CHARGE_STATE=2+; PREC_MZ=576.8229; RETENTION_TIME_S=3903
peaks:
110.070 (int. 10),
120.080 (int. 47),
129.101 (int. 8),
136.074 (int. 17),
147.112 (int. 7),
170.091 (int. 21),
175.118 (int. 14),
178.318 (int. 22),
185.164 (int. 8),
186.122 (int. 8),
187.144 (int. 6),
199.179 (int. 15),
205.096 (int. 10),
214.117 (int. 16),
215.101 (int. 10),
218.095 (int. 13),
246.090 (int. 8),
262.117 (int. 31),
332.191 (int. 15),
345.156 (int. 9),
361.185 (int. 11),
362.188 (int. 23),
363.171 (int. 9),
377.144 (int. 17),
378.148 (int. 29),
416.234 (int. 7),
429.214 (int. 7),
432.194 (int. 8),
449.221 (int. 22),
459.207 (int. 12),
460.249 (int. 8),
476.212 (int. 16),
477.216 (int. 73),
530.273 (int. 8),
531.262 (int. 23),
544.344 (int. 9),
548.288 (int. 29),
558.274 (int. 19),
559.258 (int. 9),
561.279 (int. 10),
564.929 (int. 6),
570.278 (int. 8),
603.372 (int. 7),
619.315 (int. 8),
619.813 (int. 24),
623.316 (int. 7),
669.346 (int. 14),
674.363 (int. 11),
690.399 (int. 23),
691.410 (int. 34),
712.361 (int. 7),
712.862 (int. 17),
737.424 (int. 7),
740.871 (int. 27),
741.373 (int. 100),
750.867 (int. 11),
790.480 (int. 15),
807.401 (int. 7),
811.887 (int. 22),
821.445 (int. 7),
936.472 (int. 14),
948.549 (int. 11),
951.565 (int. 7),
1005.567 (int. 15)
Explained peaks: {"y1": 147.112, "y4": 332.191, "y6": 544.344, "y7": 691.410, "y8": 790.480, "y10": 948.549, "y11": 1005.567, "b2": 205.096, "b3": 262.117, "b8": 821.445, "y1-18": 129.101, "y2-18": 186.122, "b4-18": 345.156, "F immonium": 120.080}
Peptide call: FGGTVFVIGAGK
Chance of being right: 99%
PTMs: none | Molecular formula: C55H85N13O14 | Monoisotopic mass: 1151.6339 Da | Precursor error: -2.3 ppm | Cleavages seen: 8 of 11 | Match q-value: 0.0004 | Measured neutral mass: 1151.631 Da | Order taken from the database: V7-I8, G9-G11

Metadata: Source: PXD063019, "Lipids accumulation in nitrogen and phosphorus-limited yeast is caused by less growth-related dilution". The study covers Yarrowia lipolytica and Rhodotorula toruloides. Recorded for this sample: strain: IFO0880; material: cells; method: label-free data-dependent acquisition, Orbitrap Fusion Lumos. The sample was digested using trypsin. Fragment ions were generated by HCD.